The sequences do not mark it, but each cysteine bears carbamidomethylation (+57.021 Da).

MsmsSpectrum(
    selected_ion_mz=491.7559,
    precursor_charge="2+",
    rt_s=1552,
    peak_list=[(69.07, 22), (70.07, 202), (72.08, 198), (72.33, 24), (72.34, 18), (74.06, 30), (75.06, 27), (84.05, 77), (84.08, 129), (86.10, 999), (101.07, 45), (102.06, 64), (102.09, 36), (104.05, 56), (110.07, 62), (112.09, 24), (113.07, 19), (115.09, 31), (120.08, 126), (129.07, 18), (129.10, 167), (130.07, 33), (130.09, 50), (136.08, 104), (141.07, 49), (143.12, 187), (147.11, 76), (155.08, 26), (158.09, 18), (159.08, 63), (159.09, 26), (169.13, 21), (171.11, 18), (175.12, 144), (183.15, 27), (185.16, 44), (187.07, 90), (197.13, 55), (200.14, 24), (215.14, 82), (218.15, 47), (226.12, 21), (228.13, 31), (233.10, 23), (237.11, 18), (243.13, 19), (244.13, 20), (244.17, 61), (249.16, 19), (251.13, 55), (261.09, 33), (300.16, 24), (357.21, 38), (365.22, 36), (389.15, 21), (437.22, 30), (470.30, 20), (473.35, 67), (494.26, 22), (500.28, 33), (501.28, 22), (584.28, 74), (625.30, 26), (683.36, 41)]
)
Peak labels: 175.12 is y1, 437.22 is y3, 584.28 is y4, 683.36 is y5, 187.07 is b2, 300.16 is b3, 158.09 is y1-17, 159.08 is a2, 215.14 is int(EI-28), 243.13 is int(EI), 72.08 is imm V, 84.05 is imm E-18, 86.10 is imm L/I, 102.06 is imm E, 112.09 is imm R-17, 120.08 is imm F
Best candidate: GEIVFFDR 98%
Modified residues: none; Share of listed intensity explained: 48%; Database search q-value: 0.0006; Neutral mass: 981.497 Da; Order taken from the database: G1-E2, F6-D7

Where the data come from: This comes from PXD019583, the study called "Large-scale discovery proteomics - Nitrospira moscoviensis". Species: Nitrospira moscoviensis. Experimental condition: strain: M-1; genome: NZ_CP011801.1; material: cells; medium: NOB mineral salts medium with nitrite; setting: membrane bioreactor, steady state; extract: membrane protein fraction (DDM solubilised). The protease used was trypsin. MS used: Q Exactive.